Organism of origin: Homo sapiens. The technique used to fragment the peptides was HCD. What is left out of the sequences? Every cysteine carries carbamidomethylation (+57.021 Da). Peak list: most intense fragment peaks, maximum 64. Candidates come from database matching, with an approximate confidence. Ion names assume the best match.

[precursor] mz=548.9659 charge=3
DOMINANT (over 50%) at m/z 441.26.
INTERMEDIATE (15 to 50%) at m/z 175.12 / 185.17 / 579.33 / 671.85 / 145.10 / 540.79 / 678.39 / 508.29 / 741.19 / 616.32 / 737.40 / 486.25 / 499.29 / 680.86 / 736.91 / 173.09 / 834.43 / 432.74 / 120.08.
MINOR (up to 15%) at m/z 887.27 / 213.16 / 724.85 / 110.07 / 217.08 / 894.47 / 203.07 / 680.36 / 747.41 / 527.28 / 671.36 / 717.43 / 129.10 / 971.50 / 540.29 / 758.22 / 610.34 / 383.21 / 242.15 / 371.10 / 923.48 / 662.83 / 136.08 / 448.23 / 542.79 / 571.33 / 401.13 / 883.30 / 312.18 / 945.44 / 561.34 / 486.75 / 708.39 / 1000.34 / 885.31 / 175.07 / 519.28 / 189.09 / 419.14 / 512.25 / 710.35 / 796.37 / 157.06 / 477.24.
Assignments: 175.12 y1 +R | 312.18 y2 +H | 383.21 y3 +A | 610.34 y5 +NI | 747.41 y6 +H | 834.43 y7 +S | 971.50 y8 +H | 486.25 y8 2+ | 542.79 y9 2+ +L | 616.32 y10 2+ +F | 680.36 y11 2+ +Q | 736.91 y12 2+ +I | 173.09 b2 +TA | 477.24 y8-H2O 2+ | 671.36 y11-H2O 2+ | 671.85 y11-NH3 2+ | 145.10 a2 | 110.07 imm(H) | 120.08 imm(F) | 680.86 y11 2+ 13C
Best candidate: TAIQFLHSHNIAHR
Chance of being right: 99%
Modifications: none
Chemical formula: C73H113N25O19
Calculated monoisotopic mass: 1643.8645 Da
Error: +6.9 ppm
Species: Homo sapiens
Observed mass: 1643.876 Da